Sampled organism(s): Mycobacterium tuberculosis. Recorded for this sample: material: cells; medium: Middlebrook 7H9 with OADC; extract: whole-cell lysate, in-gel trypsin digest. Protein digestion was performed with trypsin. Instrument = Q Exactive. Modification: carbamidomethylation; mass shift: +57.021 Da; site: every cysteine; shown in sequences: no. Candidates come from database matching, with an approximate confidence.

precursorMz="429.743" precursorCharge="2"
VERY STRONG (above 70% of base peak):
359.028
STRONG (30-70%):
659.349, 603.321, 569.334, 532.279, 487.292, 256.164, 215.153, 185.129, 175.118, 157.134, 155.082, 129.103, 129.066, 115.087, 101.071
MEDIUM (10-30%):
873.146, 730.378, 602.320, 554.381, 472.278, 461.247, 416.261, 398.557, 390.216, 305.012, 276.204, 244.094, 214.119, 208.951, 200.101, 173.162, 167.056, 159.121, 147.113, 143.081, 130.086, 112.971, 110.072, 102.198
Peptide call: AALAAAGASR
Conf.: confident, 99%
Modified residues: none; Chemical formula: C35H63N13O12; Theoretical neutral mass: 857.4719 Da; Protein match: IscS-like cysteine desulfurase (iscS, P9WQ71); Position in protein: 384-393; Order not fixed by the main ion series: G7-S9
Matched peaks:
- 175.118: y1
- 390.216: y4
- 461.247: y5
- 532.279: y6
- 603.321: y7
- 143.081: b2
- 256.164: b3
- 115.087: a2
- 200.101: AAG internal
- 214.119: AAA internal